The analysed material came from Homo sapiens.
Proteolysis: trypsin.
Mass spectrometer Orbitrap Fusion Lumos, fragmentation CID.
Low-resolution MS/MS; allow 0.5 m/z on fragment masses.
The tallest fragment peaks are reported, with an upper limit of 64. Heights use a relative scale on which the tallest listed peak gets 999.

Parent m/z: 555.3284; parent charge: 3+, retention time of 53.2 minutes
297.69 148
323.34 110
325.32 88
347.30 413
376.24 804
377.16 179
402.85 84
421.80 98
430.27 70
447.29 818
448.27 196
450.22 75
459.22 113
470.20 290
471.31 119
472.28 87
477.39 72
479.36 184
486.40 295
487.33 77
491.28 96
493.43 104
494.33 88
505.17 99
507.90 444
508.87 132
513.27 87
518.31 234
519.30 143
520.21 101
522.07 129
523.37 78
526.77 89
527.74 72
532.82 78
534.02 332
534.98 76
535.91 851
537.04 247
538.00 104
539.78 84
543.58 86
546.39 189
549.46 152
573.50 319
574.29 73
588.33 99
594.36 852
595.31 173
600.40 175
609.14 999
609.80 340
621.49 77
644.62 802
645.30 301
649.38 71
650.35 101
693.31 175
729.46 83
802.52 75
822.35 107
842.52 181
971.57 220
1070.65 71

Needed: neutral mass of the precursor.
Subtract 1.00728 from the m/z and multiply the result by 3: 1662.963 Da.

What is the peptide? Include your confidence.
* LK(+229.16)EEIEVM(+15.99)AK(+229.16) (very strong)

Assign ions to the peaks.
| m/z | ion |
|---|---|
| 297.69 | y3++ |
| 347.30 | y4++ |
| 376.24 | y1+ |
| 377.16 | y1+ M+1 |
| 402.85 | y5-H2O++ |
| 421.80 | b5++ |
| 430.27 | y2-NH3+ |
| 447.29 | y2+ |
| 448.27 | y2+ M+1 |
| 477.39 | b6-H2O++ |
| 486.40 | b6++ |
| 526.77 | b7-H2O++ |
| 532.82 | y7++ |
| 535.91 | b7++ |
| 549.46 | parent-H2O+++ |
| 594.36 | y3+ |
| 595.31 | y3+ M+1 |
| 600.40 | b3+ |
| 609.14 | b8++ |
| 644.62 | b9++ |
| 693.31 | y4+ |
| 729.46 | b4+ |
| 822.35 | y5+ |
| 842.52 | b5+ |
| 971.57 | b6+ |
| 1070.65 | b7+ |